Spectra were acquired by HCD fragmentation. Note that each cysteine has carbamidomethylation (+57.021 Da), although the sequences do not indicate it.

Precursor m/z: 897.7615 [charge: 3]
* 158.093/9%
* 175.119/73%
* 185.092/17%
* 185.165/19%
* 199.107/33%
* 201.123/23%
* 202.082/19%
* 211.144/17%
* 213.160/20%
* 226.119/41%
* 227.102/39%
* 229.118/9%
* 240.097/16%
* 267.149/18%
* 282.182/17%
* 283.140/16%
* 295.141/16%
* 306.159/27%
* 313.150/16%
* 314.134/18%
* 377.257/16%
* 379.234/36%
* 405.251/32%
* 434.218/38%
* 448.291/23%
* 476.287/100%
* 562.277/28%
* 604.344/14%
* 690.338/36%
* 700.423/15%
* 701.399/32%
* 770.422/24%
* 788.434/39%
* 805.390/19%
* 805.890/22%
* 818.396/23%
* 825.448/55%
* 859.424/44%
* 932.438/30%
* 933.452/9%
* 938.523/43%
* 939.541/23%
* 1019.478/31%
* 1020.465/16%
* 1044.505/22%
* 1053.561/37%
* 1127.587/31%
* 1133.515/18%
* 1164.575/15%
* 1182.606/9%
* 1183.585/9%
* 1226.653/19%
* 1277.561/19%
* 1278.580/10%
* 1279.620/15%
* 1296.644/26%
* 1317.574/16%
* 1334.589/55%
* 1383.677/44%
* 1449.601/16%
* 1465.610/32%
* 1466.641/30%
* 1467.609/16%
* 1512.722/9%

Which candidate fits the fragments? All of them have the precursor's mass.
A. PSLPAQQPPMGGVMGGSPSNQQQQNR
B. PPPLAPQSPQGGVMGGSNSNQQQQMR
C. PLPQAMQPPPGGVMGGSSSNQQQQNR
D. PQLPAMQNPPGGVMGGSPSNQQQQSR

Answer: B (PPPLAPQSPQGGVMGGSNSNQQQQMR). b and y ions matched: 2 for A, 17 for B, 2 for C and 2 for D.

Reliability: very high
Assignments: 158.093 (y1-NH3), 175.119 (y1), 185.092 (internal-SP), 202.082 (internal-SN), 211.144 (internal-PL), 226.119 (internal-PQ), 282.182 (internal-PLA), 283.140 (internal-PQG), 295.141 (internal-PQS-H2O), 306.159 (y2), 313.150 (internal-PQS), 377.257 (a4), 379.234 (internal-PPLA), 405.251 (b4), 434.218 (y3), 448.291 (a5), 476.287 (b5), 562.277 (y4), 604.344 (internal-PPLAPQ), 690.338 (y5), 701.399 (b7), 770.422 (b8-H2O), 788.434 (b8), 818.396 (y6), 932.438 (y7), 1019.478 (y8), 1127.587 (b12), 1133.515 (y9), 1226.653 (b13), 1277.561 (y11), 1317.574 (y12-NH3), 1334.589 (y12)